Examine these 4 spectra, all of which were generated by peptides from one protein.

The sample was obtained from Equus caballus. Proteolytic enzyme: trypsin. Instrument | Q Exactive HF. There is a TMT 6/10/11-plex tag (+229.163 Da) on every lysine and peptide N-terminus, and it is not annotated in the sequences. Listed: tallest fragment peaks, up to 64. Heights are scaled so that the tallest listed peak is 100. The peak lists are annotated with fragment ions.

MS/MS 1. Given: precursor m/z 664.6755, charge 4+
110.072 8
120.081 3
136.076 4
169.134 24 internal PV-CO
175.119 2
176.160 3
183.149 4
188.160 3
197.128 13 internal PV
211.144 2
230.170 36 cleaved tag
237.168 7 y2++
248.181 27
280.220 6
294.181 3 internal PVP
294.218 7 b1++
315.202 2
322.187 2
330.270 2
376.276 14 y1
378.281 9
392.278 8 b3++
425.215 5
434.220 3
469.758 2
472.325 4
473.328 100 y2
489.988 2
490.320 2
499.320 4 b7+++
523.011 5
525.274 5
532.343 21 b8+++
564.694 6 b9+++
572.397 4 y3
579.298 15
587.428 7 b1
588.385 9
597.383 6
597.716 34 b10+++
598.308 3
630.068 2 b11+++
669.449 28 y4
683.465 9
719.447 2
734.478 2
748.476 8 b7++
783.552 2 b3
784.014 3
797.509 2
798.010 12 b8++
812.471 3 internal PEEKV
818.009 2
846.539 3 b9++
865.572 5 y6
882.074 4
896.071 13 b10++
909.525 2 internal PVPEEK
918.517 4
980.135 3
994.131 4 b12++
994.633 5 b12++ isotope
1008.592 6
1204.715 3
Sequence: KPVPEEKVPVPVPVPK
Confidence: high, 99%

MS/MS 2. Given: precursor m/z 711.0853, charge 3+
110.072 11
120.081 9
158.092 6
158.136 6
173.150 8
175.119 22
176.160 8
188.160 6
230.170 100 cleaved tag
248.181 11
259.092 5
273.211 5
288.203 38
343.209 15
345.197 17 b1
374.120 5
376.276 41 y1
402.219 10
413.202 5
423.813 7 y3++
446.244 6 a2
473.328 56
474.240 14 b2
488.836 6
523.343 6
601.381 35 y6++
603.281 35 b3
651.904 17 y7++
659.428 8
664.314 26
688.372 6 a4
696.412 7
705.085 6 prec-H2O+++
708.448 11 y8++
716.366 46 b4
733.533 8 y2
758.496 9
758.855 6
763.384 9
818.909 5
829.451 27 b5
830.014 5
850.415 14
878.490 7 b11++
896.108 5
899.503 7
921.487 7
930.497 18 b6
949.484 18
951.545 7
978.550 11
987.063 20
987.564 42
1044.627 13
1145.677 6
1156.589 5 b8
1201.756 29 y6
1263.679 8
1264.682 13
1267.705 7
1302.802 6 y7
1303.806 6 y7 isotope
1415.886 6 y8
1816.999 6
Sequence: DEEIITPEEIKK
Confidence: high, 99%

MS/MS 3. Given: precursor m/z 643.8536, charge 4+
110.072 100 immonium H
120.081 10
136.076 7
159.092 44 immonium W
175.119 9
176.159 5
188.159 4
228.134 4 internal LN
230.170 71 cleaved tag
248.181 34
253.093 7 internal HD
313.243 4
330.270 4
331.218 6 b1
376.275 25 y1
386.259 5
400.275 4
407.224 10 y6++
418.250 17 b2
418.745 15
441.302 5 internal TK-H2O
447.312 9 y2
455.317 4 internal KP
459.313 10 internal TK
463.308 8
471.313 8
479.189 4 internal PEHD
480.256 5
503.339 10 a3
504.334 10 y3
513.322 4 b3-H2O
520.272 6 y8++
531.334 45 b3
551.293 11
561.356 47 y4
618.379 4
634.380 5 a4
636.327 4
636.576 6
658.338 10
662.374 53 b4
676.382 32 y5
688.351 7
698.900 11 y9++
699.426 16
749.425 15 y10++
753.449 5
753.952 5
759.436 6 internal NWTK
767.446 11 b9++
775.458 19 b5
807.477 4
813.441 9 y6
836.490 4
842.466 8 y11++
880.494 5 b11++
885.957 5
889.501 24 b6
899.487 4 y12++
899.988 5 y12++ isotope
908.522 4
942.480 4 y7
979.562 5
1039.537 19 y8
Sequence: TSIMLNWTKPEHDGGAK
Confidence: high, 99%

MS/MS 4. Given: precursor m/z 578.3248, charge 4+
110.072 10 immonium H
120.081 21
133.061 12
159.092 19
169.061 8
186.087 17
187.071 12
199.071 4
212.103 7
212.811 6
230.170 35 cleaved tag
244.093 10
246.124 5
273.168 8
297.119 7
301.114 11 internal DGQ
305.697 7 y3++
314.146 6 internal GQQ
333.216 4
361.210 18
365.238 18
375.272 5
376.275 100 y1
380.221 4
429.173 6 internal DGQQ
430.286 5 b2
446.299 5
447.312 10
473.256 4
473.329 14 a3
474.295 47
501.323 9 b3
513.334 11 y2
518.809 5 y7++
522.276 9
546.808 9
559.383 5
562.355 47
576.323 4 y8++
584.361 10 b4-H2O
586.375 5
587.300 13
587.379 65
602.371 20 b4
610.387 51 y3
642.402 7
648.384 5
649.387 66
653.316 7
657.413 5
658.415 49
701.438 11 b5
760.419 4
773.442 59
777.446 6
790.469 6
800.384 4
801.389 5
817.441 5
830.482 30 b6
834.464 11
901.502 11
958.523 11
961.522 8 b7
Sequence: SIATVEMVVDGQQLPHK
Confidence: high, 99%
Likely interfering peptide: MLLADQGQSWK (3+), giving 474.30 = b2 | 562.36 = y2 | 587.38 = b3 | 649.39 = y3 | 658.42 = b4 | 773.44 = b5 | 777.45 = y4 | 834.46 = y5 | 901.50 = b6 | 958.52 = b7

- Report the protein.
  Titin (TTN, A0A5F5PKC5).